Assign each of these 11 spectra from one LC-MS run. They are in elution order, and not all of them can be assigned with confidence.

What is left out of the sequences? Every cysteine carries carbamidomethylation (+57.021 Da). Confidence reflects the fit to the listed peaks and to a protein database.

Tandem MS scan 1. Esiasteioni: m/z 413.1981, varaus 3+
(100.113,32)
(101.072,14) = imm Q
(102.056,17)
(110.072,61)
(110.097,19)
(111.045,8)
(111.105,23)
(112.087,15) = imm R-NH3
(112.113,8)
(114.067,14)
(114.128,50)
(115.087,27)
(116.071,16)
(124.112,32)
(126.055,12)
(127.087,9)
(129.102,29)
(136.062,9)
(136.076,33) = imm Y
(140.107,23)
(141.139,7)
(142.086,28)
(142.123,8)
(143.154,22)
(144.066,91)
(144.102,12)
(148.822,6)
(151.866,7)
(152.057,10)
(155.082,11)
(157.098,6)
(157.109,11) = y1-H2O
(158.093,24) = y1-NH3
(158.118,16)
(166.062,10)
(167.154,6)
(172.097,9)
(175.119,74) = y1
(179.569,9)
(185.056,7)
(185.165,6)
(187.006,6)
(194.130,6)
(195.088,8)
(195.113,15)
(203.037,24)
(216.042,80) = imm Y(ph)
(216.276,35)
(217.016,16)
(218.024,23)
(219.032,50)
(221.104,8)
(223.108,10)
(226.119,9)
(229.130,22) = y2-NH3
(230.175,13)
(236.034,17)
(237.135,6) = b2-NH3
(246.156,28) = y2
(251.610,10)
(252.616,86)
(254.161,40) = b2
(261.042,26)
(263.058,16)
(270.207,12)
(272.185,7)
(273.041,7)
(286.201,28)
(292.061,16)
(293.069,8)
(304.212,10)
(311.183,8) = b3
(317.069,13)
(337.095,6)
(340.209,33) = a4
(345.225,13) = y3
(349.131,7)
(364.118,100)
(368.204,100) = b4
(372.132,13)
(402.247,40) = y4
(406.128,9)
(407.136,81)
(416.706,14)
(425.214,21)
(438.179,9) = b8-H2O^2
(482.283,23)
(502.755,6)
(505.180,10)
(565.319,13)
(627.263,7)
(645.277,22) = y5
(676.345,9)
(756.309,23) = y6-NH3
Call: RPGGPQY[+79.9663]GVAR [very high]
Molecular formula: C50H81N18O17P; Share of listed intensity explained: 29%

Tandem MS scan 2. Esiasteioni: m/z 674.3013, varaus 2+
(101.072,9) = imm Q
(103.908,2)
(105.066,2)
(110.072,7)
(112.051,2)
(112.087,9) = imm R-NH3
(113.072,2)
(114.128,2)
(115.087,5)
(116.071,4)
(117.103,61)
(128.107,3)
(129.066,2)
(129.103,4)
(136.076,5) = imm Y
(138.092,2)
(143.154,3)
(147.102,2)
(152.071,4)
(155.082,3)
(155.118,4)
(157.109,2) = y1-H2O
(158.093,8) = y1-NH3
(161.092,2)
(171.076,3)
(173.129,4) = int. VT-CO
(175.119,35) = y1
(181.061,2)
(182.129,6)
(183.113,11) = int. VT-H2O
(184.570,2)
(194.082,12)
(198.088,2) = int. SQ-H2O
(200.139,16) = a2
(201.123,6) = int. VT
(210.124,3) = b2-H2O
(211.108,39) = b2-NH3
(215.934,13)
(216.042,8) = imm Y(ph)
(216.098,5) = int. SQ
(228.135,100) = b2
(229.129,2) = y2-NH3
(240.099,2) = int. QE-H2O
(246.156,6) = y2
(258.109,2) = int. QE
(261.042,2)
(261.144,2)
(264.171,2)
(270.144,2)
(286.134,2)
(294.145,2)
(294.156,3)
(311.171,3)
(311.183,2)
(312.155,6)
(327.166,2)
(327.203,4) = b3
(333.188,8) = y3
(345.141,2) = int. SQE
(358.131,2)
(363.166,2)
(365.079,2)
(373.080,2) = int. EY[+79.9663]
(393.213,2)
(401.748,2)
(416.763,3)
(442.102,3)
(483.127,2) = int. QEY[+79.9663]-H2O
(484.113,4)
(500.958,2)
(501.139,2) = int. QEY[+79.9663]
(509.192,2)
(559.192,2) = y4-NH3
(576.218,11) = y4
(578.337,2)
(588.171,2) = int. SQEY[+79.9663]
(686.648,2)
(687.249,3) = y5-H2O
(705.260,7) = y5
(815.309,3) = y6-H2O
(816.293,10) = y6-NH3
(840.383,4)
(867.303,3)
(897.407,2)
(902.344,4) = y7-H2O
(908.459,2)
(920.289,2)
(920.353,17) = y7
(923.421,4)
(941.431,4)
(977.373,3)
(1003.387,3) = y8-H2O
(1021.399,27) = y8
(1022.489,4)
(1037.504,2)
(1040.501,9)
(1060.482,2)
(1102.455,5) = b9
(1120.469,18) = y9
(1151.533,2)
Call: VQVTSQEY[+79.9663]SAR [very high]
Molecular formula: C53H87N16O23P; Share of listed intensity explained: 61%

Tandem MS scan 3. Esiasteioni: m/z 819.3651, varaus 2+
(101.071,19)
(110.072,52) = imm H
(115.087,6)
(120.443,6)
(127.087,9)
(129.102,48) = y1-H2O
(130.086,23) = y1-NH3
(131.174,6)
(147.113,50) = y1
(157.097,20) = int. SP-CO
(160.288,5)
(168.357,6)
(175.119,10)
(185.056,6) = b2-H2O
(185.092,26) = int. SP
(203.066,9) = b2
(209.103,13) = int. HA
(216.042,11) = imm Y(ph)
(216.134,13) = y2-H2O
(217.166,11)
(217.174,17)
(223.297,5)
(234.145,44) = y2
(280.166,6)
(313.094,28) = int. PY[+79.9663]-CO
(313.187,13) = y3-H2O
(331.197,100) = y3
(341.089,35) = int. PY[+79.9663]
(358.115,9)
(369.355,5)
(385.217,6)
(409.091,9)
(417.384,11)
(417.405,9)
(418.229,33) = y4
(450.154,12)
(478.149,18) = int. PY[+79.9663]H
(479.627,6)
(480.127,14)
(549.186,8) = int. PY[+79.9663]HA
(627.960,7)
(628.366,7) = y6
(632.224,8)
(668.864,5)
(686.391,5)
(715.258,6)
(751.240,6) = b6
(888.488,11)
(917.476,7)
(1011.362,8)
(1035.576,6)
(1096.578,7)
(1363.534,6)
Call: SDPY[+79.9663]HATTGPLSPSK [low]; else S[+79.9663]DPYHATTGPLSPSK [very low]; else SDPYHAT[+79.9663]TGPLSPSK [very low]
Too few site-determining ions to place the modification firmly.

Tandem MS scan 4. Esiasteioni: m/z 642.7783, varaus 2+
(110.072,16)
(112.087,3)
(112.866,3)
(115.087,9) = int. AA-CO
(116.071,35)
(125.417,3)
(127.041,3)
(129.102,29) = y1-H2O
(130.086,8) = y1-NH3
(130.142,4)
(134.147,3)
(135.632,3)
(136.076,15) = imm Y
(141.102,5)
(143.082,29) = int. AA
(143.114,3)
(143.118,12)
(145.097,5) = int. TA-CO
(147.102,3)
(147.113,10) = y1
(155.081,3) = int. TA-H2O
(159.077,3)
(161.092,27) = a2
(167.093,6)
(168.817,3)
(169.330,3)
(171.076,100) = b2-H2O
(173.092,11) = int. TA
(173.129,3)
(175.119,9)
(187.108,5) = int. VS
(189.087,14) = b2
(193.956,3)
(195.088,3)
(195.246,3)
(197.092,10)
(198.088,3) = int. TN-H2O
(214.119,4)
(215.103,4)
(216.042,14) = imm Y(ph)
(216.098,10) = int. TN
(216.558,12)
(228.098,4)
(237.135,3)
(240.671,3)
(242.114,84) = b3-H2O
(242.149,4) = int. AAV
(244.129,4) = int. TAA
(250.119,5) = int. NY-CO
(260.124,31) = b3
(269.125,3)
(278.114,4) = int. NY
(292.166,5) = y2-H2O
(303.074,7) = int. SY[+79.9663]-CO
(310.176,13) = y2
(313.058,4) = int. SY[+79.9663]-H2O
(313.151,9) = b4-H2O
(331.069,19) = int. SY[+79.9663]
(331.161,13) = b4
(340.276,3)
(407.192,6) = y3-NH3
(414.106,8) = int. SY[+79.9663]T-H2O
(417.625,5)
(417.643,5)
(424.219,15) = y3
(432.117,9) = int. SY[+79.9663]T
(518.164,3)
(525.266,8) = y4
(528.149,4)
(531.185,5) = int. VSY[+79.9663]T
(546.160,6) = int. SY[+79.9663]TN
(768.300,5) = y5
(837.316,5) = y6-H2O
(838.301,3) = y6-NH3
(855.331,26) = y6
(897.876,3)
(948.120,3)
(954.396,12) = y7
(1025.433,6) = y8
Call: STAAVSY[+79.9663]TNYK [very high]
Molecular formula: C53H82N13O22P; Share of listed intensity explained: 75%

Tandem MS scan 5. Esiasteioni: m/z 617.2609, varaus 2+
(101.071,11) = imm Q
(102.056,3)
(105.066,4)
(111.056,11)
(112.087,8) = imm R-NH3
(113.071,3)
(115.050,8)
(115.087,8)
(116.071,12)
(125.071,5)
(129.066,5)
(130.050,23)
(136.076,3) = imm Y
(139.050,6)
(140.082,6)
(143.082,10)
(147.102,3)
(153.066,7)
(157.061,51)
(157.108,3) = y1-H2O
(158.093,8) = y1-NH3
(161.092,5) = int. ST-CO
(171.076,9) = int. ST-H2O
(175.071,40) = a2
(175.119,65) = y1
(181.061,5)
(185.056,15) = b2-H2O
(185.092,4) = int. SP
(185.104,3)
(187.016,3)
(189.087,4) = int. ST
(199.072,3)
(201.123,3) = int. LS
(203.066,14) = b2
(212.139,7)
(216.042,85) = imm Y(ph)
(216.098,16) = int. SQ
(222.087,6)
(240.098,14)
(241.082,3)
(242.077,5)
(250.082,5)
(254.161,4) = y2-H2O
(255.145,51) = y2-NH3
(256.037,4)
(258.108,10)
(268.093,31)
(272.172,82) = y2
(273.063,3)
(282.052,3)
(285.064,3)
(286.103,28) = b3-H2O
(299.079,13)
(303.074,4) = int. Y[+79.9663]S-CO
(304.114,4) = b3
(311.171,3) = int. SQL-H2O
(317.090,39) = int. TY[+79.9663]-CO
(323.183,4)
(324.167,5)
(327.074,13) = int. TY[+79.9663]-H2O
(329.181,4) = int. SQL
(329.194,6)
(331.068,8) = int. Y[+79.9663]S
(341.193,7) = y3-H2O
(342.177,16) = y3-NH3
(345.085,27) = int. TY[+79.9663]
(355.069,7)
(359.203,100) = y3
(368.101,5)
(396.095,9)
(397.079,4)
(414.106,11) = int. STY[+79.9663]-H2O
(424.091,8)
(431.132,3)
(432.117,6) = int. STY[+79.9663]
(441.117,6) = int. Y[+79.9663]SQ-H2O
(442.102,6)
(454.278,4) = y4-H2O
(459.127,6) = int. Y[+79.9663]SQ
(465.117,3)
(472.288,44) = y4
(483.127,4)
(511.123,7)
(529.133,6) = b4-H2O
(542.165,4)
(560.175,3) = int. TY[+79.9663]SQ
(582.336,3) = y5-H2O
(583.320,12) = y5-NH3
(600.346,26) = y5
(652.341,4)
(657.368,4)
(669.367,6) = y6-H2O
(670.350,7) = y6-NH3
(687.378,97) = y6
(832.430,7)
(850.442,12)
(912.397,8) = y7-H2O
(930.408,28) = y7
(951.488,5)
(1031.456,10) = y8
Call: DSTY[+79.9663]SQLSPR [moderate]; else DST[+79.9663]YSQLSPR [very low]; else DS[+79.9663]TYSQLSPR [very low]
Too few site-determining ions to place the modification firmly.

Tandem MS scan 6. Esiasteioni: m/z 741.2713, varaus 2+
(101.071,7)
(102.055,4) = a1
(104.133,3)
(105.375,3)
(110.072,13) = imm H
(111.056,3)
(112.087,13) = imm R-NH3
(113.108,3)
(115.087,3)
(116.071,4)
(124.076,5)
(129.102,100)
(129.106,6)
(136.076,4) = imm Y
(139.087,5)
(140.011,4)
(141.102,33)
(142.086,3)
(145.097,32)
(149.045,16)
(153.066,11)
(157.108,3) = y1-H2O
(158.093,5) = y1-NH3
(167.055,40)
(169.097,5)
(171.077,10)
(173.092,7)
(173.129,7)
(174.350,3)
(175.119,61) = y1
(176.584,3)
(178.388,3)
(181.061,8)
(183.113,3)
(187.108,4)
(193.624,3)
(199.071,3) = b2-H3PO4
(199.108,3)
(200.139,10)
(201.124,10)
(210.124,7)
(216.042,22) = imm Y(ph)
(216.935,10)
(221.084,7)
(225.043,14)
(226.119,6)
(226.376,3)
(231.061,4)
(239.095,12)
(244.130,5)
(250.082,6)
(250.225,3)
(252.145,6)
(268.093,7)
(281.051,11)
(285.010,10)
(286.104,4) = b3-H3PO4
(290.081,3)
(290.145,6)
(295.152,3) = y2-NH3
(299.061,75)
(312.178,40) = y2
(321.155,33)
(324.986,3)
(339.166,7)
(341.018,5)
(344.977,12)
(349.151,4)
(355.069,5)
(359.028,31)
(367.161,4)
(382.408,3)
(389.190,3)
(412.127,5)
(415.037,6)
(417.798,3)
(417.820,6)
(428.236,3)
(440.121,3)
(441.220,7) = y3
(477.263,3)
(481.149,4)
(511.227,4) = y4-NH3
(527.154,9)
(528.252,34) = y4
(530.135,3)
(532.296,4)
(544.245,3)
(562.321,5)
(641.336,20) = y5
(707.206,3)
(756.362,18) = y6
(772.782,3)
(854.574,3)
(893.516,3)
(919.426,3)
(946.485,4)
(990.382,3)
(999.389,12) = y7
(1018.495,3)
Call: ES[+79.9663]SVY[+79.9663]DISEHR [moderate]; else ESS[+79.9663]VY[+79.9663]DISEHR [very low]
Too few site-determining ions to place the modification firmly.

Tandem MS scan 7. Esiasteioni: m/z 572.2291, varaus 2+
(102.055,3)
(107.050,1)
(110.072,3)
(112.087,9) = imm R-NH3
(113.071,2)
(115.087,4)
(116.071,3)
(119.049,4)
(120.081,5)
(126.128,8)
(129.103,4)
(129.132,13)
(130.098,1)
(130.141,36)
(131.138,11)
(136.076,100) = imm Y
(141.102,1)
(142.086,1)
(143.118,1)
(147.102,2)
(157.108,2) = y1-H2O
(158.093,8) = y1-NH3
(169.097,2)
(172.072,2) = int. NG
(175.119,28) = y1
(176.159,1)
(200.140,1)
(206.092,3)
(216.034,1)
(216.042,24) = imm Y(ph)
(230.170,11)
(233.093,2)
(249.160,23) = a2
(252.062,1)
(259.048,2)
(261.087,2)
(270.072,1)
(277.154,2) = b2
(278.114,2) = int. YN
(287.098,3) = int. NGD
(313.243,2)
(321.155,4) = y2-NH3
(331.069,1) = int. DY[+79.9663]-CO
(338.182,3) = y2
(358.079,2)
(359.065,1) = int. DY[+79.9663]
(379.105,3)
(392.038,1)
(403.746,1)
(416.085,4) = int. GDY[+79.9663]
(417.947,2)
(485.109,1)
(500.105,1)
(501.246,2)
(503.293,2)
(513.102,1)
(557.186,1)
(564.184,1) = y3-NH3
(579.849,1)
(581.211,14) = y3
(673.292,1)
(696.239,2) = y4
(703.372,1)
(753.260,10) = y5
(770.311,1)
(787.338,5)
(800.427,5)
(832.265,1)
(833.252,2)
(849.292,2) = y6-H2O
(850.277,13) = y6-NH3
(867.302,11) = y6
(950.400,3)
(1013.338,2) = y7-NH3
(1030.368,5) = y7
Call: IYNGDY[+79.9663]YR [very high]
Molecular formula: C49H67N12O18P; Share of listed intensity explained: 62%

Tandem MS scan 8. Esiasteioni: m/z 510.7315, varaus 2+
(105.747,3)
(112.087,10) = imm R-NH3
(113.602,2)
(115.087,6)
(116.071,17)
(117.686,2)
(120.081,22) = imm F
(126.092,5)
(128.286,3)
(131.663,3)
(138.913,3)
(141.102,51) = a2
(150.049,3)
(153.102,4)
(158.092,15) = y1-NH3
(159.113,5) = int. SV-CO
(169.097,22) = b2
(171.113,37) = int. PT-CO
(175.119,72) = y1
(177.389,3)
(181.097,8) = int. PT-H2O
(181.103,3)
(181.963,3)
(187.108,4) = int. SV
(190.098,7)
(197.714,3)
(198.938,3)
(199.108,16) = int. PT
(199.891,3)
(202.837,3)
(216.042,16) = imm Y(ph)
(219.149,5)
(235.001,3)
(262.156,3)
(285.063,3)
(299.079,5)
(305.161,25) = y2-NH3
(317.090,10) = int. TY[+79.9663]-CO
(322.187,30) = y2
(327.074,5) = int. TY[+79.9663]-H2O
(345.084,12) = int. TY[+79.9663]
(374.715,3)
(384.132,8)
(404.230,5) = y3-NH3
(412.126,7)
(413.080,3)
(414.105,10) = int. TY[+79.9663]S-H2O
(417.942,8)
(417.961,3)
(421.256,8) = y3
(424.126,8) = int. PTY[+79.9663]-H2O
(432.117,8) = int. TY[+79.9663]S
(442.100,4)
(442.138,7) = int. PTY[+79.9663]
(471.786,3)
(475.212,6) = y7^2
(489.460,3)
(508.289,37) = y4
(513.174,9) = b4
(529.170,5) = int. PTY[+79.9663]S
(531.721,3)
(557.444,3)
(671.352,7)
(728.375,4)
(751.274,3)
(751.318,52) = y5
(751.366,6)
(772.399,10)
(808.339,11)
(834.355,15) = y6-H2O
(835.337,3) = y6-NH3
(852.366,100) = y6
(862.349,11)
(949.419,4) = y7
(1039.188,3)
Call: APTY[+79.9663]SVFR [very high]
Molecular formula: C44H66N11O15P; Share of listed intensity explained: 76%

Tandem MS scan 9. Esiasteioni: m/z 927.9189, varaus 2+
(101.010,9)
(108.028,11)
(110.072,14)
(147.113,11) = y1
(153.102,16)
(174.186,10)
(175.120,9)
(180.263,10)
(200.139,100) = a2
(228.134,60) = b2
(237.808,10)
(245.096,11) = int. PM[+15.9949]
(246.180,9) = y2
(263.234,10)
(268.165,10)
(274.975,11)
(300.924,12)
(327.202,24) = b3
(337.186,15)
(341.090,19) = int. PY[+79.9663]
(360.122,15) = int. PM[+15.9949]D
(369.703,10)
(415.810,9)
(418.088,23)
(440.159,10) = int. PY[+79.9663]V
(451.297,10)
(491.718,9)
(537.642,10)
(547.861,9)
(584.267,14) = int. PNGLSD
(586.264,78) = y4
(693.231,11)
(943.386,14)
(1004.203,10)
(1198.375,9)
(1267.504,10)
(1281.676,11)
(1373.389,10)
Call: NLVPM[+15.9949]DPNGLSDPY[+79.9663]VK [high]
Molecular formula: C78H124N19O29PS; Share of listed intensity explained: 54%

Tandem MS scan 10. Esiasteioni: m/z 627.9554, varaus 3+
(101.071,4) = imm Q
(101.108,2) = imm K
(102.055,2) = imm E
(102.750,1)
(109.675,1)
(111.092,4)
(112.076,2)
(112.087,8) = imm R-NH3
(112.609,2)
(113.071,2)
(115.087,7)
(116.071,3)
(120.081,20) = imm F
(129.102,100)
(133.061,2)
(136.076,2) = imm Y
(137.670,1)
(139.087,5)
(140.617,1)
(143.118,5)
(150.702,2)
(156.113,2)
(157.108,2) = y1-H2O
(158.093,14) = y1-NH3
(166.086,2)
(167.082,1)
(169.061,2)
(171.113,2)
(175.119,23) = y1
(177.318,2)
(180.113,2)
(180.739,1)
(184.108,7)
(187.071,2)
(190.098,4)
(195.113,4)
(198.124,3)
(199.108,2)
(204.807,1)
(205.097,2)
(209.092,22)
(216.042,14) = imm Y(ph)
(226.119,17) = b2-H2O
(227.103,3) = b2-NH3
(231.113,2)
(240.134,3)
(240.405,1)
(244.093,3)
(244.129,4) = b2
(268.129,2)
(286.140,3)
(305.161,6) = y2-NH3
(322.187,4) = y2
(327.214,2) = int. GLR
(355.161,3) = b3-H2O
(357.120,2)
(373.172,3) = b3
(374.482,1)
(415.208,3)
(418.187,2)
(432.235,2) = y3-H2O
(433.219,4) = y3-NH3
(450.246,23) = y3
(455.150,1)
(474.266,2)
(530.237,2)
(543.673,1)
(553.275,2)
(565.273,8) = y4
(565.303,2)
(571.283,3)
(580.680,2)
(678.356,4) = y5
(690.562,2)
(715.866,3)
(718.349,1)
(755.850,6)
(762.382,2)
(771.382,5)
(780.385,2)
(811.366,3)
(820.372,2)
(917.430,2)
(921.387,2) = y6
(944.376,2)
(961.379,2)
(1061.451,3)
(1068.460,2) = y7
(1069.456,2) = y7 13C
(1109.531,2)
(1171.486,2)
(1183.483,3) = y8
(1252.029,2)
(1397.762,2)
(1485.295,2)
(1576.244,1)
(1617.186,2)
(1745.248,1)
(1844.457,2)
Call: DKEGLRDFY[+79.9663]LDQFR [high]
Molecular formula: C81H121N22O28P; Share of listed intensity explained: 39%

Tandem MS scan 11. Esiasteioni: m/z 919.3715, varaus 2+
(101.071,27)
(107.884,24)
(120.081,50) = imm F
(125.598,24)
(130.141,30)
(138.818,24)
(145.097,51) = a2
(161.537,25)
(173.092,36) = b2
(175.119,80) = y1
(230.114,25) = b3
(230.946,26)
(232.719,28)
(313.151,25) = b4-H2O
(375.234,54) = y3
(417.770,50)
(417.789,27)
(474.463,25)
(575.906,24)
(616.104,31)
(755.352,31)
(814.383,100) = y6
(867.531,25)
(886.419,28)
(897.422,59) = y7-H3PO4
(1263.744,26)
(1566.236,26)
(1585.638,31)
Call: TAGTSFM[+15.9949]MT[+79.9663]PY[+79.9663]VVTR [high]
Molecular formula: C73H118N18O29P2S2; Share of listed intensity explained: 47%

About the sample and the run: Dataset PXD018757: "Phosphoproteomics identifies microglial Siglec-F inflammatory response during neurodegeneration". The sample was prepared from Mus musculus. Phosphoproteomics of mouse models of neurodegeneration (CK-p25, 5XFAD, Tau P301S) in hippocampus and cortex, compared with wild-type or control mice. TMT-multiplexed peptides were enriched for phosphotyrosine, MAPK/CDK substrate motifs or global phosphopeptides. Digestion enzyme: trypsin. Precursors were fragmented using HCD.